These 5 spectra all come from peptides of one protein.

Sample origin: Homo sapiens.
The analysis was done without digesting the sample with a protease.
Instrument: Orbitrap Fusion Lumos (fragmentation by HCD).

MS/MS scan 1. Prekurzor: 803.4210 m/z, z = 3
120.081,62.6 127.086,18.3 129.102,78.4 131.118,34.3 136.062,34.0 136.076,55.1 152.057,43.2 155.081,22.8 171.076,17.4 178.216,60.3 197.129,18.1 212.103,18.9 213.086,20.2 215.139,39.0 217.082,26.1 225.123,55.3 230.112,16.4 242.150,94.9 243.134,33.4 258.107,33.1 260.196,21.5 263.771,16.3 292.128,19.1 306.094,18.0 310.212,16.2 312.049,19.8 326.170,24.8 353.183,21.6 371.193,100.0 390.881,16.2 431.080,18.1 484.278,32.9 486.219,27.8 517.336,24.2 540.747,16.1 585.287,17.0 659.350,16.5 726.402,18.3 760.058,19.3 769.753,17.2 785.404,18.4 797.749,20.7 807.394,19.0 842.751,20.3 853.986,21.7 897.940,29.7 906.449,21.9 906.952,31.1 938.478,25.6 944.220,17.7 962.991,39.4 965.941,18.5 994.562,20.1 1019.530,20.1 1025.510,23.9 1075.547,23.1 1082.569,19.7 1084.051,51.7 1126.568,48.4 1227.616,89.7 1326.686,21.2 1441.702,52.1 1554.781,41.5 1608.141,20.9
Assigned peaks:
260.196: y2 +KL
517.336: y4 +KE
938.478: y7 +EYE
1025.510: y8 +S
1126.568: y9 +T
1227.616: y10 +T
1326.686: y11 +V
1441.702: y12 +D
1554.781: y13 +L
906.449: y15²⁺ +EQ
962.991: y16²⁺ +I
1019.530: y17²⁺ +I
1084.051: y18²⁺ +E
242.150: b2 +IQ
371.193: b3 +E
484.278: b4 +I
726.402: b6 +IE
1082.569: b9 +QLD
897.940: y15-NH3²⁺
1075.547: y18-NH3²⁺
225.123: b2-NH3
353.183: b3-H2O
797.749: precursor-NH3³⁺
215.139: int(EI-CO)
217.082: int(SE)
230.112: int(QE-CO)
243.134: int(EI)
258.107: int(QE)
486.219: int(EQLD)
136.076: immonium Y
906.952: y15²⁺+i
Candidate: IQEIIEQLDVTTSEYEKEKL, confident, 99%

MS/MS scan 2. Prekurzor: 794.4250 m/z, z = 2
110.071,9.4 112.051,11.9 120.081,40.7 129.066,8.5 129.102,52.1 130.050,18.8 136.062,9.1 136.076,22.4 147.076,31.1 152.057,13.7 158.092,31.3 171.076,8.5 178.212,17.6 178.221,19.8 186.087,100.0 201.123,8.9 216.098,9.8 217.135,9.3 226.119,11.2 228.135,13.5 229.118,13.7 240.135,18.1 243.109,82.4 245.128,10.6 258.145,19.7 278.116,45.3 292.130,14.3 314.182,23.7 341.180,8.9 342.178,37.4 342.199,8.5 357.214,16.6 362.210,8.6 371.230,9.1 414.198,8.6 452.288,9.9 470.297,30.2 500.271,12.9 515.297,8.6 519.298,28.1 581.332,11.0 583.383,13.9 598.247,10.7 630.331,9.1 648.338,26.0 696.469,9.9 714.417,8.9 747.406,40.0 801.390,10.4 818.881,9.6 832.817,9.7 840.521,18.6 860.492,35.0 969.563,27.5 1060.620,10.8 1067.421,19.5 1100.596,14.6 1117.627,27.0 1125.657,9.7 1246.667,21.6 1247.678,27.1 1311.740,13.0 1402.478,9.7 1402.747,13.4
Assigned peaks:
147.076: y1 +Q
278.116: y2 +M
519.298: y4 +KI
648.338: y5 +E
747.406: y6 +V
860.492: y7 +I
1117.627: y10 +GSL
1246.667: y11 +E
186.087: b2 +NA
243.109: b3 +G
342.178: b4 +V
129.066: y1-H2O
130.050: y1-NH3
630.331: y5-H2O
1100.596: y10-NH3
598.247: b7-NH3
158.092: a2
314.182: a4
201.123: int(SL)
228.135: int(AGV)
229.118: int(VE)
240.135: int(EK-H2O)
258.145: int(EK)
357.214: int(VEK)
371.230: int(EKI)
470.297: int(IVEK)
1247.678: y11+i
Candidate: NAGVEGSLIVEKIMQ, confident, 99%

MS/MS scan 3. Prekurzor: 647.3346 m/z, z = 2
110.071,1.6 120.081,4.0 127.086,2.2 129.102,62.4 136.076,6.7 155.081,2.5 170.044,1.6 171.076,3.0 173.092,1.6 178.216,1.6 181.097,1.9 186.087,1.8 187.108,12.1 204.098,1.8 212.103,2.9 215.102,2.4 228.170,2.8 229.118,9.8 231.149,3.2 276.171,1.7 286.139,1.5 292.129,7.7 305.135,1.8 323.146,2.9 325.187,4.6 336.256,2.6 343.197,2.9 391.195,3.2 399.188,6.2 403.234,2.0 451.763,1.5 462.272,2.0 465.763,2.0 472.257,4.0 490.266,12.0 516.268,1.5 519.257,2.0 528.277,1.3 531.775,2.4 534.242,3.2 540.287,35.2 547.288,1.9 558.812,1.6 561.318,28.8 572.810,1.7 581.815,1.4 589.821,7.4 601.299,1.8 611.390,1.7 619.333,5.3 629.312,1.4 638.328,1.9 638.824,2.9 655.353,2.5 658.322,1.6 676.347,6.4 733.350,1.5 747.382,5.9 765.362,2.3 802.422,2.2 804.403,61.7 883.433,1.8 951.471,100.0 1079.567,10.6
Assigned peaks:
561.318: y5
676.347: y6 +D
747.382: y7 +A
951.471: y9 +FG
1079.567: y10 +K
540.287: y10²⁺
589.821: y11²⁺ +V
215.102: b2 +DV
343.197: b3 +K
490.266: b4 +F
547.288: b5 +G
733.350: b7 +AD
516.268: b10²⁺ +ARA
572.810: b11²⁺ +L
531.775: y10-NH3²⁺
325.187: b3-H2O
472.257: b4-H2O
601.299: b6-NH3
187.108: a2
462.272: a4
638.328: precursor-H2O²⁺
638.824: precursor-NH3²⁺
228.170: int(VK)
276.171: int(KF)
120.081: immonium F
Candidate: DVKFGADARALM, confident, 99%

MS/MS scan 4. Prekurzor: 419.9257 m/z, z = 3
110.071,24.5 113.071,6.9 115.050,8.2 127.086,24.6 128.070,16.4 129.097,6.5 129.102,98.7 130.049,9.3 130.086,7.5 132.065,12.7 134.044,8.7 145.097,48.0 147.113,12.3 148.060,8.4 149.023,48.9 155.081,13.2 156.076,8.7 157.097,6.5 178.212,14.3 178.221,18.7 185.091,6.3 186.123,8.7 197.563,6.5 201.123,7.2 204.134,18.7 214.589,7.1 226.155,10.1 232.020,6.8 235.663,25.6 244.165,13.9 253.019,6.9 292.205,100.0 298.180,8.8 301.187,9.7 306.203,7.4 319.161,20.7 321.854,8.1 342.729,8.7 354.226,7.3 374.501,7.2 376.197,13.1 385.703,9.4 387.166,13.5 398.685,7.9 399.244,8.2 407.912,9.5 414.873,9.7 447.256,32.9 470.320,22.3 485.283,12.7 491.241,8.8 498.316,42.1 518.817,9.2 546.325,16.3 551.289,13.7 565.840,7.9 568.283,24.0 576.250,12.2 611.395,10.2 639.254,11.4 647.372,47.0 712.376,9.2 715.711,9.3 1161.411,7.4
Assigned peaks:
147.113: y1 +K
204.134: y2 +G
319.161: y3 +D
447.256: y4 +K
546.325: y5 +V
647.372: y6 +T
399.244: b4
498.316: b5 +V
611.395: b6 +I
306.203: b6²⁺
129.102: y1-H2O
130.086: y1-NH3
186.123: y2-H2O
518.817: b10-H2O²⁺
470.320: a5
Candidate: GRKGVITVKDGK, confident, 99%

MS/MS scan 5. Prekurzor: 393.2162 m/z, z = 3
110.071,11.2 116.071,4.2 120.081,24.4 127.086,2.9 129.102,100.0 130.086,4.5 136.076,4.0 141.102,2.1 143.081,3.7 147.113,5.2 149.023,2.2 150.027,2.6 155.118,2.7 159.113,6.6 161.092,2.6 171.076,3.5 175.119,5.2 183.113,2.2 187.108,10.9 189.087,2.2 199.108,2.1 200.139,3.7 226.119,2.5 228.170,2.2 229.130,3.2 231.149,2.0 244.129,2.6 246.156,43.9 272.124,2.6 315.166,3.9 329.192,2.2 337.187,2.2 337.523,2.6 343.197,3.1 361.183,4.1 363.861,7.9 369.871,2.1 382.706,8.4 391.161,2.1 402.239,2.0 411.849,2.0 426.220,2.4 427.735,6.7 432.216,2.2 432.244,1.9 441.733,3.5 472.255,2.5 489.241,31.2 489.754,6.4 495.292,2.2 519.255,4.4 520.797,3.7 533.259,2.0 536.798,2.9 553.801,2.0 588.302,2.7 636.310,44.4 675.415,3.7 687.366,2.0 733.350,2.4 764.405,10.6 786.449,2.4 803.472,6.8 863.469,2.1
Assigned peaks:
175.119: y1 +R
246.156: y2 +A
361.183: y3 +D
432.216: y4 +A
489.241: y5 +G
636.310: y6 +F
764.405: y7 +K
382.706: y7²⁺
863.469: y8 +V
432.244: y8²⁺
489.754: y9²⁺ +D
553.801: y10²⁺ +K
200.139: b2 +AK
315.166: b3 +D
229.130: y2-NH3
183.113: b2-NH3
199.108: b4-NH3²⁺
228.170: int(VK)
244.129: int(KD)
343.197: int(KDV)
391.161: int(FGAD)
120.081: immonium F
Candidate: AKDVKFGADAR, confident, 99%

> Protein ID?
60 kDa heat shock protein, mitochondrial (HSPD1, P10809).

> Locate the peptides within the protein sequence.
AKDVKFGADAR (27-37), DVKFGADARALM (29-40), GRKGVITVKDGK (194-205), IQEIIEQLDVTTSEYEKEKL (371-390), NAGVEGSLIVEKIMQ (482-496).

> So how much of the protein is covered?
Residue count: 61 covered of 573 total (11%).